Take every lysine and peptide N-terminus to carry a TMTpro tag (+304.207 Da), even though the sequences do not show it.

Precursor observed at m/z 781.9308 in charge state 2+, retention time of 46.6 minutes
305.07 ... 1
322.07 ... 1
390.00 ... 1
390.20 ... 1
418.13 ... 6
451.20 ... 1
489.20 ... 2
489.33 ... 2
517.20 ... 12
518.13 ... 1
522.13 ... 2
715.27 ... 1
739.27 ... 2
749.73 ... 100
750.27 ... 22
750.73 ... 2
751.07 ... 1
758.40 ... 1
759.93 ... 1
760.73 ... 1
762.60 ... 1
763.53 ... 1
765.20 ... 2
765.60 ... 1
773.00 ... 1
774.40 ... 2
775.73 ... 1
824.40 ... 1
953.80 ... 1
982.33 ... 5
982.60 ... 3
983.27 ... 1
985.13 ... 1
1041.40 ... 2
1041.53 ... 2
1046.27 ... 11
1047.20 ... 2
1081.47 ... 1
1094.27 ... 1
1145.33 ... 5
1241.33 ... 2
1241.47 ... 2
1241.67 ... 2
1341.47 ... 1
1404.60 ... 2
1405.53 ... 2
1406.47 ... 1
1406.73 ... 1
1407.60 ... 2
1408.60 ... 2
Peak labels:
ion	m/z
y9	1046.27
y10	1145.33
b1	418.13
b2	517.20
b7	1041.40
b2+i	518.13
y9+i	1047.20
Interpretation: LVPGLQEAEM[+15.9949]R, probability 99%
Mods: oxidation on M10 | Chemical formula: C61[13C]7H116N16[15N]2O21S | Theoretical neutral mass: 1561.8459 Da | Explained intensity: 17% | Cleavages seen: 3 of 10 | Source protein: Polycomb group RING finger protein 3 (PCGF3, Q3KNV8) | Protein positions: 81-91 | Measured neutral mass: 1561.847 Da | Order taken from the database: P3-E7, A8-R11

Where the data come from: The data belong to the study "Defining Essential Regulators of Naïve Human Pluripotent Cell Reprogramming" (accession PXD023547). Sample source (organism): Homo sapiens. Recorded for this sample: material: pluripotent stem cell chromatin; extract: anti-PCGF3+5 chromatin immunoprecipitation (RIME). The protease used was trypsin. MS/MS on Orbitrap Fusion Lumos, fragmentation by CID. Fragment m/z values are accurate only to about 0.5.